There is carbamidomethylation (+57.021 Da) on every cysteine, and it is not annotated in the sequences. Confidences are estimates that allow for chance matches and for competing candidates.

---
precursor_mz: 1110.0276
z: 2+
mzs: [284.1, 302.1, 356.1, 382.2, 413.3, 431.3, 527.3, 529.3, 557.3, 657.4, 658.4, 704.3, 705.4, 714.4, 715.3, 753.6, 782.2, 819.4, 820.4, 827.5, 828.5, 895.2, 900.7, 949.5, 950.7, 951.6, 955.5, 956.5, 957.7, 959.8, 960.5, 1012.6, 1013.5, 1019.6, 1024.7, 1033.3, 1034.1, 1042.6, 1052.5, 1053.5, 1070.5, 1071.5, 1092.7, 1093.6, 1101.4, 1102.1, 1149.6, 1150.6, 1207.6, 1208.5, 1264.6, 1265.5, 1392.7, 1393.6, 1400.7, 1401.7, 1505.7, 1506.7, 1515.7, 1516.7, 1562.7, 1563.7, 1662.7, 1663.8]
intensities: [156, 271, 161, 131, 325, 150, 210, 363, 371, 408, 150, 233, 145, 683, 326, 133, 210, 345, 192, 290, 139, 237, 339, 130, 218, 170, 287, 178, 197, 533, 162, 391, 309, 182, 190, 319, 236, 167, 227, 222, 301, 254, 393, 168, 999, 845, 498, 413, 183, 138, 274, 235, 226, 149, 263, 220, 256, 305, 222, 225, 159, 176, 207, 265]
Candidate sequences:
  ASFNHFDK[+8.0142]DHGGALGPEEFK[+8.0142] - firm
Monoisotopic mass: 2218.0414 Da
Error: -0.4 ppm
Cleavages seen: 12 of 19
Protein match: Alpha-actinin-4 (ACTN4, O43707)
Residues: 772-791
Species: Homo sapiens
Observed mass: 2218.041 Da
Order not shown by the fragments: A1-F3, K8-D9, G11-A13, P16-E17, F19-K20
Fragment ions: 284.1 is y2-H2O+; 302.1 is y2+; 413.3 is y3-H2O+; 431.3 is y3+; 529.3 is a5+; 557.3 is b5+; 657.4 is y5+; 658.4 is y5+ 13C; 704.3 is b6+; 714.4 is y6+; 715.3 is y6+ 13C; 753.6 is b14++; 819.4 is b7+; 820.4 is b7+ 13C; 827.5 is y7+; 828.5 is y7+ 13C; 895.2 is b17++; 900.7 is y16++; 955.5 is y9+ or b8+; 957.7 is y17++; 1012.6 is y10+; 1013.5 is y10+ 13C; 1042.6 is a9+; 1052.5 is b9-H2O+; 1070.5 is b9+; 1071.5 is b9+ 13C; 1101.4 is precursor-H2O++; 1149.6 is y11+; 1150.6 is y11+ 13C; 1207.6 is b10+; 1208.5 is b10+ 13C; 1264.6 is b11+ or y12+; 1392.7 is b13+; 1393.6 is b13+ 13C; 1400.7 is y13+; 1401.7 is y13+ 13C; 1505.7 is b14+; 1515.7 is y14+; 1516.7 is y14+ 13C; 1562.7 is b15+; 1563.7 is b15+ 13C; 1662.7 is y15+; 1663.8 is y15+ 13C

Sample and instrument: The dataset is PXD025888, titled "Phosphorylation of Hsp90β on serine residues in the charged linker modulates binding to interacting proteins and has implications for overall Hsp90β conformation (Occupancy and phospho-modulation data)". The sample originates from Homo sapiens. For these measurements the instrument was Orbitrap Fusion. The fragment scans are low resolution (about ±0.5 m/z).